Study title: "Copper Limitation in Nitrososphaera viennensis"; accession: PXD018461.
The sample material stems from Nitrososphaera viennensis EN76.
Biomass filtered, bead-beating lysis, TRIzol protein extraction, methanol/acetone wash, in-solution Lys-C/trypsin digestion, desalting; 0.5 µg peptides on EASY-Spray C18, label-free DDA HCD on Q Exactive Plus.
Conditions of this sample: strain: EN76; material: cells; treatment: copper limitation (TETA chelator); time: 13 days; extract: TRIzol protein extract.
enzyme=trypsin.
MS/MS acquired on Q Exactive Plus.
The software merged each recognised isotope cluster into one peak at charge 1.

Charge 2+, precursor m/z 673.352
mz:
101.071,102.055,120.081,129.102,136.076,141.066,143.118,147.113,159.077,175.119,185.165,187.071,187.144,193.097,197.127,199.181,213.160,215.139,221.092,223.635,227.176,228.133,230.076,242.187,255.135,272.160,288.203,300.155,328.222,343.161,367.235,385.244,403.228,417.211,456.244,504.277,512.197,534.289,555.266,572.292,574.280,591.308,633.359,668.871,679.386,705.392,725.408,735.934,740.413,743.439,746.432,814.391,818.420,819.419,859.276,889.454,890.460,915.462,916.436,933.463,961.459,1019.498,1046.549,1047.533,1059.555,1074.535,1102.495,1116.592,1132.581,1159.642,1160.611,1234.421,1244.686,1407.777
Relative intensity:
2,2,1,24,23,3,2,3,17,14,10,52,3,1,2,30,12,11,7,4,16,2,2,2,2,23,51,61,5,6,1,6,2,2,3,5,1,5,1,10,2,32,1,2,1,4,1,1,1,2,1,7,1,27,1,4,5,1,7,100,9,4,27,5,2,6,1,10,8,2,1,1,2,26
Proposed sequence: GELINDLSTDLR
P(correct): 0.99
Not ruled out: none close
Modified residues: none | Molecular formula: C56H96N16O22 | Theoretical neutral mass: 1344.6885 Da | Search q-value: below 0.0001 | From protein: Putative FeS assembly ATPase SufC (sufC, A0A060HL39) | Taxon: Nitrososphaera viennensis | Observed mass: 1344.689 Da | Residues whose order the peaks leave open: G1-E2, D6-L7
Peak labels:
- 175.119: y1
- 288.203: y2
- 403.228: y3
- 504.277: y4
- 591.308: y5
- 819.419: y7
- 933.463: y8
- 1046.549: y9
- 187.071: b2
- 300.155: b3
- 574.280: y5-NH3
- 916.436: y8-NH3
- 159.077: a2
- 272.160: a3
- 199.181: internal-LI-CO
- 227.176: internal-LI
- 228.133: internal-IN
- 230.076: internal-ND
- 343.161: internal-IND
- 456.244: internal-LIND
- 102.055: E immonium